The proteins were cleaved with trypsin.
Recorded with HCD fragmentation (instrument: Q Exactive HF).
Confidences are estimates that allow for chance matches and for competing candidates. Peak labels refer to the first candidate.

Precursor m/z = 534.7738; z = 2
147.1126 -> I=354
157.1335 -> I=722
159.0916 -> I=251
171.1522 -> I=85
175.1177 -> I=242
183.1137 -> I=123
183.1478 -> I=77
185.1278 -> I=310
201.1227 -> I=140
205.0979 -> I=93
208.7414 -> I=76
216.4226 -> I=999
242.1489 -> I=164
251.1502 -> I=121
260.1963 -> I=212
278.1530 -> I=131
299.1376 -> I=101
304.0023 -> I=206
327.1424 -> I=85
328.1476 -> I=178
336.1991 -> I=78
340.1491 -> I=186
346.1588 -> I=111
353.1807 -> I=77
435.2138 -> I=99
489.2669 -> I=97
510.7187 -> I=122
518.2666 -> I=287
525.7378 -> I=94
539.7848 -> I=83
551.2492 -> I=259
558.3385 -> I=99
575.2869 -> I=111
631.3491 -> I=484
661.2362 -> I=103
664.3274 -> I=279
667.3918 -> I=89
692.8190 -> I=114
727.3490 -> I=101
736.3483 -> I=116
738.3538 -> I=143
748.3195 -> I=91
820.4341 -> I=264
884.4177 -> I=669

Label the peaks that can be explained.
ion	m/z
y1 +K	147.1126
y2 +M	278.1530
y5 +TGD	551.2492
y6 +I	664.3274
y8 +GY	884.4177
b2 +AL	185.1278
b3 +G	242.1489
a2	157.1335

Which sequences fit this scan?
ALGYITGDMK (confidence 0.99)

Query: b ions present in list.
b2 and b3.

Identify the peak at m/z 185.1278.
m/z 185.1278 corresponds to b2, i.e. the first 2 residues (AL), charge 1+.

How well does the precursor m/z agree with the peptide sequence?
The expected m/z is 534.7733, making the error +0.9 ppm.

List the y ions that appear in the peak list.
y1, y2, y5, y6 and y8.